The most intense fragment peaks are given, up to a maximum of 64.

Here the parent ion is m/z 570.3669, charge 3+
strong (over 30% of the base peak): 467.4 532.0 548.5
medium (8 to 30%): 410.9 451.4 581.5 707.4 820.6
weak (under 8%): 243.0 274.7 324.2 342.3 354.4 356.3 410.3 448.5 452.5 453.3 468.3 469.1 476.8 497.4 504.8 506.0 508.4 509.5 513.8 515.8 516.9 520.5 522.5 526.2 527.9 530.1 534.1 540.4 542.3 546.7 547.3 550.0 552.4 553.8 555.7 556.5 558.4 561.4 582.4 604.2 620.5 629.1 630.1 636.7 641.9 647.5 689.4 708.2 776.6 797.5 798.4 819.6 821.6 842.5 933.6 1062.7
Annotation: b5^2 at 410.9 | y1 at 451.4 | y1 iso1 at 452.5 | b6^2 at 467.4 | b7^2 at 532.0 | y2 at 548.5 | b8^2 at 581.5 | b9^2 at 630.1 | y3 at 647.5 | b4 at 707.4 | b4 iso1 at 708.2 | y4 at 776.6 | b5 at 820.6 | b5 iso1 at 821.6 | b7 at 1062.7
Candidate peptides:
* (+304.21)-ALFALLEVPK(+304.21) (99%)
PTMs: a TMTpro tag on the N-terminus and a TMTpro tag on K10 | Monoisotopic mass: 1708.0784 Da | Error: +0.3 ppm | Explained intensity: 75% | Bonds covered: 6 of 9 | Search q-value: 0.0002 | Source protein: FRY like transcription coactivator (Fryl, F8VQ05) | Protein positions: 715-724 | Species: Mus musculus | Neutral mass: 1708.079 Da | Residues whose order the peaks leave open: A1-A4

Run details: The sample was obtained from Mus musculus. Proteolytic enzyme: trypsin. Peptides were fragmented with CID and the spectra were recorded on Orbitrap Eclipse. The fragment scans are low resolution (about ±0.5 m/z).